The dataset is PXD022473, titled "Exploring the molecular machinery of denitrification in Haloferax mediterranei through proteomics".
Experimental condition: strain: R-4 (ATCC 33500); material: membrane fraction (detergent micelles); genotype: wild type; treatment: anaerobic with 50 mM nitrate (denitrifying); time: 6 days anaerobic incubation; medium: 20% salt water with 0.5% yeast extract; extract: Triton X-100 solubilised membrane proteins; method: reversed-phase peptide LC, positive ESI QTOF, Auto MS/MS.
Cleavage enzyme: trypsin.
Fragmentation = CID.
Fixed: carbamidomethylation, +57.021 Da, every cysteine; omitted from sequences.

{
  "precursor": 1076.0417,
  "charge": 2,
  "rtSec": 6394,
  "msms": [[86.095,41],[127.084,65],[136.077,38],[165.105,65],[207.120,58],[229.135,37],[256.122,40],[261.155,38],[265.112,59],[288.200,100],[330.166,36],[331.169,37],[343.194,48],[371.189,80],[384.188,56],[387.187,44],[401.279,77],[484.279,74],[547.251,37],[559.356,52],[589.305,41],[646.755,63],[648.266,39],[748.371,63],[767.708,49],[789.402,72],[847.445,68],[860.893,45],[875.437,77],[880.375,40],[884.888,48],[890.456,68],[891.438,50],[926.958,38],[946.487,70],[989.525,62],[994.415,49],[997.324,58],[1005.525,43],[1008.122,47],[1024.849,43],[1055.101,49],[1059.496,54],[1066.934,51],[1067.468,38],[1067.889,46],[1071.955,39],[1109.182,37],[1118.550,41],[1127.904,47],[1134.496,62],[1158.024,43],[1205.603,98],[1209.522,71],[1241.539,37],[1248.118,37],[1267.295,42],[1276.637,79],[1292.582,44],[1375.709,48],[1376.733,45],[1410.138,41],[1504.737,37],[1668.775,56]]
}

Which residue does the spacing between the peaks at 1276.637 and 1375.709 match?
The gap equals 99.072 and corresponds to valine (V), which has a residue mass of 99.068.

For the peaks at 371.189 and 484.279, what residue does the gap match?
Here the gap is 113.090, a match for leucine or isoleucine (L/I) with its residue mass of 113.084.

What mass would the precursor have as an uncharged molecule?
It is 2150.069 Da, since (m/z − 1.00728) × 2 gives that value.

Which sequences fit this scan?
IGEALYEVASEVTDDASIIR
Confidence in the match: confident
Runners-up: n/a

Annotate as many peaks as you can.
y2 288.200; y11 1205.603; b4 371.189; y12 1276.637; b8 875.437; b5 484.279; y7 789.402; b9 946.487; y8 890.456; y9 989.525; y5 559.356; y13 1375.709; a4 343.194; int. EVAS 387.187; imm(L/I) 86.095; y10 1118.550; imm(Y) 136.077; y14 1504.737; int. EVT 330.166

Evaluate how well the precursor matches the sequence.
That is an error of -2.5 ppm, since the calculated m/z is 1076.0444.